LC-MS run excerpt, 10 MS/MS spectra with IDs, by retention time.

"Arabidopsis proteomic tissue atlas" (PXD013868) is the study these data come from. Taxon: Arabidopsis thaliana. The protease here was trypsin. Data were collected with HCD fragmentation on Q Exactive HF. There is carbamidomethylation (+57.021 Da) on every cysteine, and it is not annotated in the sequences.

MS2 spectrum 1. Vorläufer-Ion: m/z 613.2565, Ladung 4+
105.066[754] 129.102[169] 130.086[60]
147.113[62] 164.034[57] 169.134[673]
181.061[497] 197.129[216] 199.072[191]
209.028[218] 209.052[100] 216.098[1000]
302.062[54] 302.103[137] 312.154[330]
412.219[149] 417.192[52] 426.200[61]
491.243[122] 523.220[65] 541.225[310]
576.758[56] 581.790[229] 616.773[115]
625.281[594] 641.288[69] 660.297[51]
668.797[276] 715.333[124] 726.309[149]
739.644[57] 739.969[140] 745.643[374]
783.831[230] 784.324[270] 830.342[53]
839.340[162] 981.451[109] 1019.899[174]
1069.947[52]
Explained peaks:
129.102,y1-H2O
130.086,y1-NH3
147.113,y1
169.134,internal-PV-CO
197.129,internal-PV
199.072,b2-NH3
216.098,b2
312.154,internal-PVD
412.219,b4
417.192,y11+++
426.200,internal-PVDN
491.243,y4
541.225,internal-PVDND
576.758,y10++
616.773,y11-NH3++
625.281,y11++
641.288,b6
668.797,y12++
715.333,y6
726.309,y13++
745.643,y20+++
783.831,y14++
839.340,y15-NH3++
1019.899,y18++
Likeliest peptide: SQPVDNDQDDSPGNHESHTNEK [99%]
Mods: none
Chemical formula: C96H144N32O44
Calculated mass: 2449.0014 Da
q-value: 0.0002

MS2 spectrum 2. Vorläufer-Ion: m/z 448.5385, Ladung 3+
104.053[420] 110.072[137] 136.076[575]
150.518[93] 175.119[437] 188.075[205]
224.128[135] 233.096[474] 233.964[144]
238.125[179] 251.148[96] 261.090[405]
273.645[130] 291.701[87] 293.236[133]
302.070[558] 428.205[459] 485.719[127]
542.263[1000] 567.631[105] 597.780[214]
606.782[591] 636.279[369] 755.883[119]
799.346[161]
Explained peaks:
104.053,immonium M
110.072,immonium H
175.119,y1
233.096,a2
261.090,b2
428.205,y6++
485.719,y7++
542.263,y8++
597.780,y9-H2O++
606.782,y9++
Likeliest peptide: MEIDEEEHRR [99%]
Mods: none
Chemical formula: C53H86N18O21S
Calculated mass: 1342.5936 Da
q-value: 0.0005

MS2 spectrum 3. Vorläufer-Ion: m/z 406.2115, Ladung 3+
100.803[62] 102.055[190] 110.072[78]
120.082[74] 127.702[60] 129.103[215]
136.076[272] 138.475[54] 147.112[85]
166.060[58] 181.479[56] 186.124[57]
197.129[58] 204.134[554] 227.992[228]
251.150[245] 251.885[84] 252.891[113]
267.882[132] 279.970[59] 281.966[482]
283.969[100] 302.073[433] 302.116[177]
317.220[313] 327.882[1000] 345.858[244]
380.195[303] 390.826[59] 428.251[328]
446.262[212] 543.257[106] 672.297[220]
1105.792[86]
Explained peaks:
102.055,immonium E
110.072,immonium H
129.103,y1-H2O
136.076,immonium Y
147.112,y1
186.124,y2-H2O
204.134,y2
251.150,b2
317.220,y3
380.195,b3
428.251,y4-H2O
446.262,y4
543.257,b4
672.297,b5
Likeliest peptide: IHEYEVEIGK [99%]
Mods: none
Chemical formula: C55H85N13O18
Calculated mass: 1215.6136 Da
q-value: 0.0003
Organism: Arabidopsis thaliana

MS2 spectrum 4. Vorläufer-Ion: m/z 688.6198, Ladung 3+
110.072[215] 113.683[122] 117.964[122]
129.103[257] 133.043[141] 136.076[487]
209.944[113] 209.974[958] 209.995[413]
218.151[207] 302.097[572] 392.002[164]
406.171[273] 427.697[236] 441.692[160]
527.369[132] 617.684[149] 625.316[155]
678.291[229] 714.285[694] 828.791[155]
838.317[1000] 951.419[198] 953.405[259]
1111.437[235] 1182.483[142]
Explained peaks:
110.072,immonium H
129.103,y1-H2O
133.043,immonium C(cam)
218.151,y2
406.171,b7++
441.692,b8++
678.291,y6
714.285,b6
838.317,y7
951.419,y8
953.405,b9
1111.437,y9
1182.483,y10
Likeliest peptide: GEFHENPAACICEDTDAK [90%]
Mods: only the fixed ones
Chemical formula: C84H126N24O33S2
Calculated mass: 2062.8361 Da
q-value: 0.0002

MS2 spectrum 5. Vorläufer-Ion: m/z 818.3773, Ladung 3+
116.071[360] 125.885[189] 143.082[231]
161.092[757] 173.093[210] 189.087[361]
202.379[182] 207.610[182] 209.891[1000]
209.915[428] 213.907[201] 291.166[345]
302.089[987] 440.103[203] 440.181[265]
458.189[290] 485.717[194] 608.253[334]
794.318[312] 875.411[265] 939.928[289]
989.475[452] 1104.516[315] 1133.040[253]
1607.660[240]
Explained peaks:
143.082,internal-AA
161.092,a2
189.087,b2
291.166,y3
458.189,b5-H2O
608.253,y6
794.318,y8
875.411,y17++
939.928,y18++
989.475,y19++
1104.516,y21++
1133.040,y22++
Likeliest peptide: STGTEVELGLETDKQAADSDDSGK [90%]
Mods: none
Chemical formula: C98H161N27O46
Calculated mass: 2452.1089 Da
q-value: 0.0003

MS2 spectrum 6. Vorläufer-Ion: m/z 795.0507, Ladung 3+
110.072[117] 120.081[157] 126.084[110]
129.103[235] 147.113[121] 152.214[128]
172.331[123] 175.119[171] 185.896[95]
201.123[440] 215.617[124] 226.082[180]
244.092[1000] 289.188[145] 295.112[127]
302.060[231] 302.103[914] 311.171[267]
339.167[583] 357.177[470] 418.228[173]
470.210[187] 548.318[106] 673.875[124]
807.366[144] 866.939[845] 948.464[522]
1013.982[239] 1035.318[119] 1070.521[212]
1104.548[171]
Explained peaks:
129.103,y1-H2O
147.113,y1
201.123,y2-NH3
226.082,b2-H2O
244.092,b2
289.188,y3
295.112,internal-MY
339.167,b3-H2O
357.177,b3
418.228,y4
470.210,b4-H2O
866.939,y17++
948.464,y18++
1013.982,y19++
1070.521,y20++
1104.548,y10
Likeliest peptide: ENIMYGGASDKIDESEIIEAAK [90%]
Mods: none
Chemical formula: C101H163N25O39S
Calculated mass: 2382.1261 Da
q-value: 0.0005

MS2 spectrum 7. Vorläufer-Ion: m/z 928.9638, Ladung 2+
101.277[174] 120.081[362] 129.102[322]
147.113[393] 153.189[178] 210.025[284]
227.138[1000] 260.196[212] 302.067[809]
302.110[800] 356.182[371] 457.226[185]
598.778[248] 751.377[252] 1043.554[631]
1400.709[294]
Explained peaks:
120.081,immonium F
129.102,y1-H2O
147.113,y1
227.138,b2
260.196,y2
356.182,b3
457.226,b4
751.377,y12++
1043.554,y8
1400.709,y11
Likeliest peptide: [Acetyl]-AIETEDIKYEESFIK [90%]
Mods: acetylation on the N-terminus
Chemical formula: C84H129N17O30
Calculated mass: 1855.9091 Da
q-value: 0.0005
Organism: Arabidopsis thaliana

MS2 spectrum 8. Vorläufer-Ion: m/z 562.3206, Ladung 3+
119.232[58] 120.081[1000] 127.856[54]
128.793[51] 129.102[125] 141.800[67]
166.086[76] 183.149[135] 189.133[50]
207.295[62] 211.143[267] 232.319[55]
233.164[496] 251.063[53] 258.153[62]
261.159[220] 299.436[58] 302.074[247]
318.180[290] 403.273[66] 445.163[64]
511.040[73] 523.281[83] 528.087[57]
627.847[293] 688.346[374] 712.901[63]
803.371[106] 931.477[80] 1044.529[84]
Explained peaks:
120.081,immonium F
183.149,internal-LP-CO
211.143,internal-LP
233.164,a2
261.159,b2
318.180,b3
627.847,y11++
688.346,y6
712.901,y13++
803.371,y7
Likeliest peptide: FLGLPLLKDPDMVAR [90%]
Mods: none
Chemical formula: C78H129N19O20S
Calculated mass: 1683.9382 Da
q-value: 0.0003

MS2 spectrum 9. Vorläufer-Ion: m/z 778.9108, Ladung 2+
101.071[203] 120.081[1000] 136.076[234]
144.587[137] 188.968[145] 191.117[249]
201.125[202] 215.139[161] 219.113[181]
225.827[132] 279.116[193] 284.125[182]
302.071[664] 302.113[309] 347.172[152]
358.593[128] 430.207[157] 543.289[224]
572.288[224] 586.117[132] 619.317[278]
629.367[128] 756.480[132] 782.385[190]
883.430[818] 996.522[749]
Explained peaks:
101.071,immonium Q
120.081,immonium F
136.076,immonium Y
191.117,a2
201.125,y2-NH3
215.139,internal-TL
219.113,b2
347.172,b3
430.207,b4-H2O
543.289,b5-H2O
619.317,y6
782.385,y7
883.430,y8
996.522,y9
Likeliest peptide: AFQTLLTYMGNVAK [90%]
Mods: none
Chemical formula: C71H113N17O20S
Calculated mass: 1555.8069 Da
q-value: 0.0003

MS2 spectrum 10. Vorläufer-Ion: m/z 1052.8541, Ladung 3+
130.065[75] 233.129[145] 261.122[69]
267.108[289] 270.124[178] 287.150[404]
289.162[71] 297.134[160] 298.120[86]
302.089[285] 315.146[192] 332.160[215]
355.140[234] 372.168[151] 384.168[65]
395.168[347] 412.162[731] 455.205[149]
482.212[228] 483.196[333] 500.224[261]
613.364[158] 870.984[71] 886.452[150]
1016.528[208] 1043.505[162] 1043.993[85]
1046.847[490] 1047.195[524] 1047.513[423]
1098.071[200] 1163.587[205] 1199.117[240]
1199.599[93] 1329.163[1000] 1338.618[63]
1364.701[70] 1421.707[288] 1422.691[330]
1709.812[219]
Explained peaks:
233.129,internal-PY-CO
261.122,internal-PY
287.150,a2
297.134,b2-H2O
298.120,b2-NH3
315.146,b2
332.160,internal-APY
355.140,b3-NH3
372.168,b3
412.162,b4-NH3
482.212,b5-H2O
483.196,b5-NH3
500.224,b5
613.364,y5
1016.528,y18++
1046.847,precursor-H2O+++
1047.195,precursor-NH3+++
1098.071,y19++
1163.587,y20++
1199.117,y21++
1329.163,y23++
1364.701,y24++
1421.707,y26++
Likeliest peptide: QWGGAPYAMYYESITGRPIISSDEIVPR [90%]
Mods: none
Chemical formula: C143H214N36O43S
Calculated mass: 3155.5386 Da
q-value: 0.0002